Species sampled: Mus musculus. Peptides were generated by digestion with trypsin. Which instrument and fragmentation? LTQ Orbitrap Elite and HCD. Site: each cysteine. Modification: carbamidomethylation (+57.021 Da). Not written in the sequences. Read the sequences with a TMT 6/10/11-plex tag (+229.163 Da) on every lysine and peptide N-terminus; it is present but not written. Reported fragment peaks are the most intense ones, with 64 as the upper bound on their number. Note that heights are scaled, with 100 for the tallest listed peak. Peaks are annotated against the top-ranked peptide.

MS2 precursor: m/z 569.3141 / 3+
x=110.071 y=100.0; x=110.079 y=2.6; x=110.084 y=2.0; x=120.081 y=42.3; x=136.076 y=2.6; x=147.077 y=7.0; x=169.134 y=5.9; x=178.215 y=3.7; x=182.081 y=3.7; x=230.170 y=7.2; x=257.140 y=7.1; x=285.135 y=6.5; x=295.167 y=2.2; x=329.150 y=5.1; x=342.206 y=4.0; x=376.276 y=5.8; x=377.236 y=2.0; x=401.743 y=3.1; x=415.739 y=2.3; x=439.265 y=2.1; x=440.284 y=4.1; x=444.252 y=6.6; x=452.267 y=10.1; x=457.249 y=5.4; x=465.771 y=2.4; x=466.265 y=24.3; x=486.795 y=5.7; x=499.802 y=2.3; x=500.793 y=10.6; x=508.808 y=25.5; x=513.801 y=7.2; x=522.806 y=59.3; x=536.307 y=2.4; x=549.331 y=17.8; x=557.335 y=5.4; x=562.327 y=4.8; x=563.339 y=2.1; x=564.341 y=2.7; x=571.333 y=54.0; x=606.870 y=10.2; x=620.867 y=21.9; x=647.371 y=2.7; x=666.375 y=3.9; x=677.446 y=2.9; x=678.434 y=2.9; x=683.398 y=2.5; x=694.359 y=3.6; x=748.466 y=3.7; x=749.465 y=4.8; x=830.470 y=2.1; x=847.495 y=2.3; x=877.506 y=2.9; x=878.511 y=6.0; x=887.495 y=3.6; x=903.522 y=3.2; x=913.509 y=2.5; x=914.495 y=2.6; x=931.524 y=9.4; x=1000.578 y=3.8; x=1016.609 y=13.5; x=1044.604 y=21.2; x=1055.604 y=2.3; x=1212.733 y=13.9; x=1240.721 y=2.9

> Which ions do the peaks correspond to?
- y1 +Y, 182.081
- y2 +F, 329.150
- b4, 683.398
- b4 2+, 342.206
- b5 +F, 830.470
- b5 2+, 415.739
- b6 +T, 931.524
- b6 2+, 466.265
- b7 +L, 1044.604
- b7 2+, 522.806
- b8 2+ +P, 571.333
- b9 +V, 1240.721
- b9 2+, 620.867
- y11-H2O 2+, 694.359
- b2-NH3, 440.284
- b4-NH3, 666.375
- b6-H2O, 913.509
- b6-NH3, 914.495
- b7-H2O 2+, 513.801
- b8-H2O 2+, 562.327
- a6, 903.522
- a7, 1016.609
- a9, 1212.733
- int. HF-CO, 257.140
- int. HF, 285.135
- imm. H, 110.071
- imm. F, 120.081
- imm. Y, 136.076
- intact tag, 230.170

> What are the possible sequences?
ARPEFTLPVHFY - 99%

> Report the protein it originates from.
Glycogen phosphorylase, muscle form (Pygm, Q9WUB3), residues 193 to 204; number of other genes with the same peptide: 1.